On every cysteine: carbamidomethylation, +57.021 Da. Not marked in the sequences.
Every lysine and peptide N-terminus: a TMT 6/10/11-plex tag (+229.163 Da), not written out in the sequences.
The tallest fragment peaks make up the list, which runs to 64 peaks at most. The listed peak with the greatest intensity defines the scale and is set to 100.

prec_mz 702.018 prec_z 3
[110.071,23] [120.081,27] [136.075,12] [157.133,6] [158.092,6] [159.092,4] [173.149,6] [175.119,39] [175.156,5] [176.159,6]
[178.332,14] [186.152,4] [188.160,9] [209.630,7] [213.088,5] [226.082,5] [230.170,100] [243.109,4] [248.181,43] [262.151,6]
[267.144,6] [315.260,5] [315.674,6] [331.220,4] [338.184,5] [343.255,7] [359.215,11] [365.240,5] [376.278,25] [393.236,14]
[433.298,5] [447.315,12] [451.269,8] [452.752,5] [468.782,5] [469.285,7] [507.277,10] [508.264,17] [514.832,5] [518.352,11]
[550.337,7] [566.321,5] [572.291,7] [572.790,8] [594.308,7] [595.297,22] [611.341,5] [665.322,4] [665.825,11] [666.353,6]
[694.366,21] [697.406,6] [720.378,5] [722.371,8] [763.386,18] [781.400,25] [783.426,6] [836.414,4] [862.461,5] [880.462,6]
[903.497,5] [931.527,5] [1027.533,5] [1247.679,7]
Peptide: YNSQNQSNNQFVLYR
ID confidence: high, 99%
PTMs: only the fixed ones
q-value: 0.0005
From protein: Kininogen-1 (KNG1, P01042)
Residues: 44-58
Neutral mass: 2103.032 Da
Residues whose order the peaks leave open: Q6-Q10
Annotated peaks: 230.170 [cleaved tag]; 175.119 [y1]; 120.081 [imm(F)]; 393.236 [b1]; 136.075 [imm(Y)]; 507.277 [b2]; 451.269 [y3]; 722.371 [b4]; 594.308 [b3]; 550.337 [y4]; 697.406 [y5]; 158.092 [y1-NH3]; 338.184 [y2]; 566.321 [a3]; 365.240 [a1]; 836.414 [b5]
Looks chimeric with: YDSVSVFNGAVSDDSRR [z=3] - 331.220 [y2]; 508.264 [b2]; 595.297 [b3]; 694.366 [b4]; 781.400 [b5]; 880.462 [b6]; 1027.533 [b7]

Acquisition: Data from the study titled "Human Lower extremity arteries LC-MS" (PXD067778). The sample under study is from Homo sapiens. The sample: material: lower extremity artery. The proteins underwent trypsin digestion. Tandem mass spectra were obtained on TripleTOF 5600 by means of HCD fragmentation.